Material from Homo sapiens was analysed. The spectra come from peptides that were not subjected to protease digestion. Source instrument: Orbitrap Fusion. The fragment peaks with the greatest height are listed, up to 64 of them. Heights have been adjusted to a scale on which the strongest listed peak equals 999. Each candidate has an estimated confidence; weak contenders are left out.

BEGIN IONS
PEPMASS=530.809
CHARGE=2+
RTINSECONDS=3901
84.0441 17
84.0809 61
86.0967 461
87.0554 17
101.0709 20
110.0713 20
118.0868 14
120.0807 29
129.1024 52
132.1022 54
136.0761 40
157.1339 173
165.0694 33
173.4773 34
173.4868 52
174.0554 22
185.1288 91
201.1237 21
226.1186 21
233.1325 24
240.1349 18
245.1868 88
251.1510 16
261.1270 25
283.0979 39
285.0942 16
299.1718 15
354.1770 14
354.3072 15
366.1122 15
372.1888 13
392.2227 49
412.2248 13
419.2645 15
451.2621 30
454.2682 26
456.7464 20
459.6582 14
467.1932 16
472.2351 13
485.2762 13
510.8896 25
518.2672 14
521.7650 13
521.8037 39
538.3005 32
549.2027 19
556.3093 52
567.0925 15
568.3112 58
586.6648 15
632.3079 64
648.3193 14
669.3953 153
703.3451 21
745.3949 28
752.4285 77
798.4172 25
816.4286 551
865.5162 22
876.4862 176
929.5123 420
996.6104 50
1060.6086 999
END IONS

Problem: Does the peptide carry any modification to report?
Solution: Yes, it has oxidation on M7.

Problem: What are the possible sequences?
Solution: ALNKEIM[Oxidation]IL
Est. probability: 99%

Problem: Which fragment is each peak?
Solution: 132.1022 y1 | 245.1868 y2 | 392.2227 y3 | 876.4862 y7 | 185.1288 b2 | 299.1718 b3 | 556.3093 b5 | 669.3953 b6 | 816.4286 b7 | 929.5123 b8 | 538.3005 b5-18 | 752.4285 b7-64 | 798.4172 b7-18 | 865.5162 b8-64 | 456.7464 b8-17(2+) | 157.1339 a2 | 521.8037 precursor-18(2+) | 1060.6086 precursor | 233.1325 int IM[Oxidation]-28 | 261.1270 int IM[Oxidation] | 354.1770 int NKE-18 | 372.1888 int NKE | 485.2762 int LNKE | 518.2672 int KEIM[Oxidation] | 84.0441 imm. E-18 | 84.0809 imm. K-17 | 86.0967 imm. L/I | 87.0554 imm. N